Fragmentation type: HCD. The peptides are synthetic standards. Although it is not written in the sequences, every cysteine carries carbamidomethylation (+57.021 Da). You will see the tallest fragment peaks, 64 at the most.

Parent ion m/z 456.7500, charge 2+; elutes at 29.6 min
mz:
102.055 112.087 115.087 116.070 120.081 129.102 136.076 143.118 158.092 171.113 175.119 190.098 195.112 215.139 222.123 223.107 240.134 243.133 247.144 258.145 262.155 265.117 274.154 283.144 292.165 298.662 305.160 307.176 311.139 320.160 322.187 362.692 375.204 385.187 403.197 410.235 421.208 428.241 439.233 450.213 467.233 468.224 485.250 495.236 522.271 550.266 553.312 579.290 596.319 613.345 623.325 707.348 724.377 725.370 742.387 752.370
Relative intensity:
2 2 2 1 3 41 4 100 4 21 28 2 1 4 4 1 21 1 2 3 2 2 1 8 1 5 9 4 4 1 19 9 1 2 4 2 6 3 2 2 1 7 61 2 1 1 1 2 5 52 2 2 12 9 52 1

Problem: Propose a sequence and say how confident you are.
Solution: GLEKYFR
Conf.: secure

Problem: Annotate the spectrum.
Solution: {"102.06": "Imm-E", "112.09": "Imm-R-NH3", "120.08": "Imm-F", "136.08": "Imm-Y", "143.12": "a2+", "158.09": "y1-NH3+", "171.11": "b2+", "175.12": "y1+", "215.14": "int LE-CO", "240.13": "int EK-H2O", "243.13": "int LE", "258.15": "int EK", "283.14": "int YF-CO", "292.17": "int KY", "298.66": "y4-NH3++", "305.16": "y2-NH3+", "307.18": "y4++", "311.14": "int YF", "322.19": "y2+", "362.69": "y5-H2O++", "403.20": "int EKY-H2O", "410.24": "b4-H2O+", "421.21": "int EKY", "428.24": "y6++", "439.23": "int KYF", "468.22": "y3-NH3+", "485.25": "y3+", "596.32": "y4-NH3+", "613.35": "y4+", "724.38": "y5-H2O+", "742.39": "y5+"}

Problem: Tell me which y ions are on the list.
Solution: y1, y2, y3, y4, y5 and y6.